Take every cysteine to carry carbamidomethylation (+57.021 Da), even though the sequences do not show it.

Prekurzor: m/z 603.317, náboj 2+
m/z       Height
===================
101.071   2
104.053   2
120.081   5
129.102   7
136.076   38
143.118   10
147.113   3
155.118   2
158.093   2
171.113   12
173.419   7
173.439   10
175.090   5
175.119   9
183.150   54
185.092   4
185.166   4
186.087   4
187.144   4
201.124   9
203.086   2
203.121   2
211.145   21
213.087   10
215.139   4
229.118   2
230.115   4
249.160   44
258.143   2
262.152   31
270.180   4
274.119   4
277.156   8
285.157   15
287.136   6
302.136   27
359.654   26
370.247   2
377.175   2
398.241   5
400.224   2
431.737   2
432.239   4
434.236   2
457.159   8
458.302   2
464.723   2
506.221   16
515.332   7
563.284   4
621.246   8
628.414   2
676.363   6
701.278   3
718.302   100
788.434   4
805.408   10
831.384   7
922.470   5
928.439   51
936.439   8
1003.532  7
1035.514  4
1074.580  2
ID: AVVMEIESATR (confidence 0.90)
PTMs: none | Molecular formula: C50H88N14O18S | Theoretical neutral mass: 1204.6122 Da | Explained intensity: 11% | Backbone bonds with an ion: 7 of 10 | Stretches of unproven order: A1-V2, S8-T10
Explained peaks: 104.053 is immonium M; 143.118 is a2+; 158.093 is y1-NH3+; 171.113 is b2+; 175.119 is y1+; 270.180 is b3+; 434.236 is y4+; 563.284 is y5+; 676.363 is y6+; 805.408 is y7+; 936.439 is y8+; 1035.514 is y9+

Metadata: Sample organism: Arabidopsis thaliana. Sample details: strain: T87 cell line; material: cultured cells; genotype: stably expressing 3xFLAG-10xHis-NRPE1 and GFP; extract: anti-FLAG affinity purified Pol V complex; medium: JPL3 medium. Digestion of the proteins employed trypsin. The instrument in this experiment was Q Exactive; ions were fragmented by HCD.